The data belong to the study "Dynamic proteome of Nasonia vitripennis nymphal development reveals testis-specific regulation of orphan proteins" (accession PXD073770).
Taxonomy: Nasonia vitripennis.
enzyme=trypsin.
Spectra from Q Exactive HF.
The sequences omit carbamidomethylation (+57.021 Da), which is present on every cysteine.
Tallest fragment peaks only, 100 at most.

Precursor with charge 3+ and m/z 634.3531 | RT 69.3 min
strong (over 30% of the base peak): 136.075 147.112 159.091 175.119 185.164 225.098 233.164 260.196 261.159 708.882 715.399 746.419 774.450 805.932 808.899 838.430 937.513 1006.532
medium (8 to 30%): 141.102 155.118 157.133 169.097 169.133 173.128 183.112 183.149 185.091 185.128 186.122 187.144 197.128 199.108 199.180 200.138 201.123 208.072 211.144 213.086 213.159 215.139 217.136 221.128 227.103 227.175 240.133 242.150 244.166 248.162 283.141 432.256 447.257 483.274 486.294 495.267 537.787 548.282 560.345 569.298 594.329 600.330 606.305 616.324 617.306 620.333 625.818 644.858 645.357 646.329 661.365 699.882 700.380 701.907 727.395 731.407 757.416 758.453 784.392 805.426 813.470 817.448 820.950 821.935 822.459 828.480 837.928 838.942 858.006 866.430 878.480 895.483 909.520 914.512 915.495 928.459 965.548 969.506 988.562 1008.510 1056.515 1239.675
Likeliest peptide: LFTTAKPIDPAWLAQTK (prob. 99%)
PTMs: none; Theoretical neutral mass: 1900.0458 Da; Backbone bonds with an ion: 9 of 16; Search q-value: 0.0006; Residues the ladder does not order: L1-F2, T3-K6, P7-D9, A14-Q15
Peak identities:
147.112: y1+
159.091: immonium W
233.164: a2+
248.162: y2+
261.159: b2+
447.257: y4+
560.345: y5+
620.333: y11++
645.357: b6-NH3+
746.419: y6+
817.448: y7+
820.950: y15++
914.512: y8+
1239.675: y11+